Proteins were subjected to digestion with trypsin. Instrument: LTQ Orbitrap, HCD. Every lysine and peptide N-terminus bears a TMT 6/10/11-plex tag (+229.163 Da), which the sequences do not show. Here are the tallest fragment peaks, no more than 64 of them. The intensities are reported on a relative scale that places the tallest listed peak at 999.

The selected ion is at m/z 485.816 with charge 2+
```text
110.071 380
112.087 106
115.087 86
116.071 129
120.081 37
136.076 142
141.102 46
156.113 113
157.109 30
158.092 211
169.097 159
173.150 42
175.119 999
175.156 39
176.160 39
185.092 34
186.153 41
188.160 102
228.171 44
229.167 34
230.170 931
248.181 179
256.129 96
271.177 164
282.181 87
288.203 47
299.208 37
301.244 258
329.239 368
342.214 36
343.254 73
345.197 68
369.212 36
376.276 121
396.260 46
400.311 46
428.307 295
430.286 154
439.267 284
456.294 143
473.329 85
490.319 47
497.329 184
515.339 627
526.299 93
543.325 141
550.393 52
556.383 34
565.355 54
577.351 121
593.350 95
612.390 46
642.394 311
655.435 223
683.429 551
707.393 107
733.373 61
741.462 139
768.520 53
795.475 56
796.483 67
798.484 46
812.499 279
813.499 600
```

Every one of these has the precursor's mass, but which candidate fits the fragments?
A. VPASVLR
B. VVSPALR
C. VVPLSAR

B
Per candidate, the matched b and y ions number 6 for A, 10 for B and 5 for C.

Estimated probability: 0.99
Peak annotations:
* 112.09 = imm(R-NH3)
* 141.10 = internal-PA-CO
* 157.11 = y1-H2O
* 158.09 = y1-NH3
* 169.10 = internal-PA
* 175.12 = y1
* 185.09 = internal-SP
* 230.17 = whole tag
* 256.13 = internal-SPA
* 271.18 = y2-NH3
* 282.18 = internal-PAL
* 288.20 = y2
* 301.24 = a1
* 329.24 = b1
* 342.21 = y3-NH3
* 369.21 = internal-SPAL
* 400.31 = a2
* 428.31 = b2
* 439.27 = y4-NH3
* 456.29 = y4
* 497.33 = b3-H2O
* 515.34 = b3
* 526.30 = y5-NH3
* 543.33 = y5
* 612.39 = b4
* 642.39 = y6
* 655.44 = a5
* 683.43 = b5